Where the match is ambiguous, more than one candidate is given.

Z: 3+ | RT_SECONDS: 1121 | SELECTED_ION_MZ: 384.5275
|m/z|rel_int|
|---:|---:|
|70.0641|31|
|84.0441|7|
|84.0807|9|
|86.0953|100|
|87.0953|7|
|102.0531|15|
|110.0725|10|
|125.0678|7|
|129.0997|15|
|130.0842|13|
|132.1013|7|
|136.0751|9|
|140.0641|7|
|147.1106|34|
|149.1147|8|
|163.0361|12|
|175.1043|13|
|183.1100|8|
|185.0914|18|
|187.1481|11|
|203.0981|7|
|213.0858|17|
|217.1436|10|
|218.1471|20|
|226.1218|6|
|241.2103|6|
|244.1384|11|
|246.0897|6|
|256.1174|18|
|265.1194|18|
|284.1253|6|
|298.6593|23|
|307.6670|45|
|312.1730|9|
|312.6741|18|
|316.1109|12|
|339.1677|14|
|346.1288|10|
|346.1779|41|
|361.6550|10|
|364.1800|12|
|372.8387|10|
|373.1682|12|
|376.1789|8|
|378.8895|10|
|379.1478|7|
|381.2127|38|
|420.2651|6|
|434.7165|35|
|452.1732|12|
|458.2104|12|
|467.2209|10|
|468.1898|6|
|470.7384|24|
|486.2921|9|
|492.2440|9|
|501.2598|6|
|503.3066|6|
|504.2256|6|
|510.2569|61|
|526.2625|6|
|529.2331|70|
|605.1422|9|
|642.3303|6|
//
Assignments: y1 +K = 147.1106, y2 +A = 218.1471, y3 +Y = 381.2127, y4 +E = 510.2569, y5^2+ +I = 312.1730, b5 = 529.2331, b5^2+ = 265.1194, b6 +I = 642.3303, y1-NH3 = 130.0842, y3-NH3 = 364.1800, y4-H2O = 492.2440, b5-H2O^2+ = 256.1174, int. EDA = 316.1109, imm E-H2O = 84.0441, imm K-NH3 = 84.0807, imm L/I = 86.0953, imm E = 102.0531, imm Y = 136.0751
Putative IDs: {"GREDAIEYAK": "firm, 98%"}
Precursor mass error: -1.0 ppm
Backbone bonds with an ion: 5 of 9
Protein: argininosuccinate synthase (L484_002180, W9S1K2)
Measured neutral mass: 1150.561 Da

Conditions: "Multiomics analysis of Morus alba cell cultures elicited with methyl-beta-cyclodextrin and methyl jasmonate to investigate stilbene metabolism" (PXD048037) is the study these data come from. The material is from Morus alba. Conditions of this sample: material: suspension culture cells; extract: total protein, phenol extraction, tryptic digest. Protease for the digest: trypsin. Fragmentation: CID; instrument: 6550 iFunnel Q-TOF LC/MS.